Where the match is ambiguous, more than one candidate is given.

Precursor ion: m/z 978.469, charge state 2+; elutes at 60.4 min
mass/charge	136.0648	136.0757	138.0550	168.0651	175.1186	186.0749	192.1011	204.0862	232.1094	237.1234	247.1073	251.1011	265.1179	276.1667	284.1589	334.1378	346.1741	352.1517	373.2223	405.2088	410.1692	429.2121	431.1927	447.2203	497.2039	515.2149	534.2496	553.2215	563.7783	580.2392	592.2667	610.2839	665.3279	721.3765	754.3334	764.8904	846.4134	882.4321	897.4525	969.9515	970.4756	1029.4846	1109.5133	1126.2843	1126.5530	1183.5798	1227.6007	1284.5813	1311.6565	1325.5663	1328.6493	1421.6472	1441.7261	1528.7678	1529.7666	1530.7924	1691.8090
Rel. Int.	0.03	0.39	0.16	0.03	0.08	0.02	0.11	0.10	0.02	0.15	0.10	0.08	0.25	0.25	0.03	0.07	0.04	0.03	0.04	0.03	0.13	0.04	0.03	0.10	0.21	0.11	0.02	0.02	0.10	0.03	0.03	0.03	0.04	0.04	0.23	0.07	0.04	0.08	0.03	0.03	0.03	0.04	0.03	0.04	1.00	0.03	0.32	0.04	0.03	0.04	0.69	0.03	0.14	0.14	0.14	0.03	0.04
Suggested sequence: YTYSITTPFKGYEETR
Confidence: 99%
Modified residues: none | Molecular formula: C90H130N20O29 | Matched intensity: 84% | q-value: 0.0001 | From protein: VWFD domain-containing protein (DPMN_105036, A0A9D4H8U5) | Taxon: Dreissena polymorpha | Observed mass: 1954.923 Da | Residues the ladder does not order: Y1-T2, G11-Y12
Identified fragments: {"imm(Y)": 136.0757, "y1": 175.1186, "a2": 237.1234, "b2-H2O": 247.1073, "YS internal": 251.1011, "b2": 265.1179, "y2": 276.1667, "TYS-H2O internal": 334.1378, "TPF internal": 346.1741, "TYS internal": 352.1517, "PFK internal": 373.2223, "y3": 405.2088, "b3-H2O": 410.1692, "TTPF internal": 447.2203, "b4-H2O": 497.2039, "b4": 515.2149, "y4": 534.2496, "y9^2": 563.7783, "b5-H2O": 610.2839, "y12^2": 721.3765, "y6": 754.3334, "y13^2": 764.8904, "y14^2": 846.4134, "y7": 882.4321, "prec-NH3^2": 969.9515, "y8": 1029.4846, "y9-NH3": 1109.5133, "y9": 1126.5530, "y10": 1227.6007, "y11": 1328.6493, "y12": 1441.7261, "y13": 1528.7678, "y13 isotope": 1529.7666, "y14": 1691.8090}

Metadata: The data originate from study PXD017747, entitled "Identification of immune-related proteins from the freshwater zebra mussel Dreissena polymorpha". The origin of the sample is Dreissena polymorpha. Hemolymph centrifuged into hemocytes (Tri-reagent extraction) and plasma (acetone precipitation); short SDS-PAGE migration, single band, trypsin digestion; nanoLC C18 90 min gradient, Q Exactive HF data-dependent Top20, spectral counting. Proteins were proteolysed with trypsin. Acquisition instrument: Q Exactive HF.